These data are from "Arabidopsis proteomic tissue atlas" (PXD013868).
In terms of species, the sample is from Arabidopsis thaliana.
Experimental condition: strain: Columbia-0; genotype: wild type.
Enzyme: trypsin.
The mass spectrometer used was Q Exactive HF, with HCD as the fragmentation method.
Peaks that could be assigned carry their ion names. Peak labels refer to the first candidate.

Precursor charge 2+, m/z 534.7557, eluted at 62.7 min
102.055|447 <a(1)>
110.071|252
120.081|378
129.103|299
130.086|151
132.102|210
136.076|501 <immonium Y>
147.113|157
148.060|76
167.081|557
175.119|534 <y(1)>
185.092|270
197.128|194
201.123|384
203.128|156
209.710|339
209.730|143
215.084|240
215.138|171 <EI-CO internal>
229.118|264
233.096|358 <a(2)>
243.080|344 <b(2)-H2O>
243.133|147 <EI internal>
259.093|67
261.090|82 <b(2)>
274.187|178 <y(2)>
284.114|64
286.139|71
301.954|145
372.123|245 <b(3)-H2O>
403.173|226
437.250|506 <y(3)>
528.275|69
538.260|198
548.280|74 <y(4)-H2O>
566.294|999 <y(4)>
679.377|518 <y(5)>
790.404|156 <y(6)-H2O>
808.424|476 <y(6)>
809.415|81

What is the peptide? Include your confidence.
EMEIEYVR (confidence 99%)

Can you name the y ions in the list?
y1, y2, y3, y4, y5 and y6.

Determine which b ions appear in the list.
b2.

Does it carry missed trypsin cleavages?
There are none.

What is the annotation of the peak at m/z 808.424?
The ion observed at m/z 808.424 is y(6). It represents the last 6 residues (EIEYVR), charge 1+.